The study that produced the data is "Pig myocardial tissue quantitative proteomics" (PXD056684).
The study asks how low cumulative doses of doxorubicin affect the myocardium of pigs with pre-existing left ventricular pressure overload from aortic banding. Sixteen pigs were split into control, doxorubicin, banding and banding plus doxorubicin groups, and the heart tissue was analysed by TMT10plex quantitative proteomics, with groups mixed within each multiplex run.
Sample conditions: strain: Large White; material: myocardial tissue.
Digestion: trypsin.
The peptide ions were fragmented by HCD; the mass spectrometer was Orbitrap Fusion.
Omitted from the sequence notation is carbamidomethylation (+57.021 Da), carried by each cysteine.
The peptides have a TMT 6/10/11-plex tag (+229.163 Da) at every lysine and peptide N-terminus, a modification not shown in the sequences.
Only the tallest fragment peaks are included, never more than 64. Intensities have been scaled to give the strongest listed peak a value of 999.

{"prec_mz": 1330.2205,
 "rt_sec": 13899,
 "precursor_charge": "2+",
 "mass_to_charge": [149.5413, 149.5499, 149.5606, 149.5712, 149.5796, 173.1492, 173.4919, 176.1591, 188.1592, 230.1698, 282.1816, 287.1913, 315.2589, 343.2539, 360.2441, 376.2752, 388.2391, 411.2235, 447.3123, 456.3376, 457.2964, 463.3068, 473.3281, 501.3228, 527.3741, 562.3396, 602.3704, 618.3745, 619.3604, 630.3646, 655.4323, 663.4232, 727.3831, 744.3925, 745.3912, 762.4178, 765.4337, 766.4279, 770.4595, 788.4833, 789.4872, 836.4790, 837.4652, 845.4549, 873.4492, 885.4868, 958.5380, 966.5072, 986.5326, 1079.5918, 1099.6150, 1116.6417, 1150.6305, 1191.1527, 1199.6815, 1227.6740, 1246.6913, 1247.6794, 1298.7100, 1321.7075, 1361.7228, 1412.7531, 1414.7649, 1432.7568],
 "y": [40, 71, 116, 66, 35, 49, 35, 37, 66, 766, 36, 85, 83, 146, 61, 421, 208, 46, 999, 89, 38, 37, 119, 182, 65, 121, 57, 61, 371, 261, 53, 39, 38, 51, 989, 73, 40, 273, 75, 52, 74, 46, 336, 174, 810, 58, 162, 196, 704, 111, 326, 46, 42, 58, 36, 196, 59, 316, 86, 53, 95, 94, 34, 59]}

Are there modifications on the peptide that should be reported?
Yes, it is modified: deamidation on N19.

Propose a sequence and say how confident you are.
GTLEDQIIQANPALEAFGN[+0.9840]AK [99%]

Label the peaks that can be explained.
y1 (376.2752) | y2 (447.3123) | y3 (562.3396) | y4 (619.3604) | y5 (766.4279) | y6 (837.4652) | y7 (966.5072) | y8 (1079.5918) | y9 (1150.6305) | y10 (1247.6794) | y11 (1361.7228) | y12 (1432.7568) | b1 (287.1913) | b2 (388.2391) | b3 (501.3228) | b4 (630.3646) | b5 (745.3912) | b6 (873.4492) | b7 (986.5326) | b8 (1099.6150) | b9 (1227.6740) | b10 (1298.7100) | b11 (1412.7531) | y15-NH3^2 (885.4868) | b5-H2O (727.3831) | a2 (360.2441) | a3 (473.3281) | a4 (602.3704) | a6 (845.4549) | a7 (958.5380) | a9 (1199.6815) | precursor-NH3^2 (1321.7075) | int. PAL (282.1816) | int. PALE (411.2235) | tag ion (230.1698)

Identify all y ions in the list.
y1, y2, y3, y4, y5, y6, y7, y8, y9, y10, y11 and y12.

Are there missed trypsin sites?
It has none.

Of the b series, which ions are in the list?
b1, b2, b3, b4, b5, b6, b7, b8, b9, b10 and b11.

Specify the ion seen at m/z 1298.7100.
mz=1298.7100; ion=b10; description=the first 10 residues (GTLEDQIIQA), charge 1+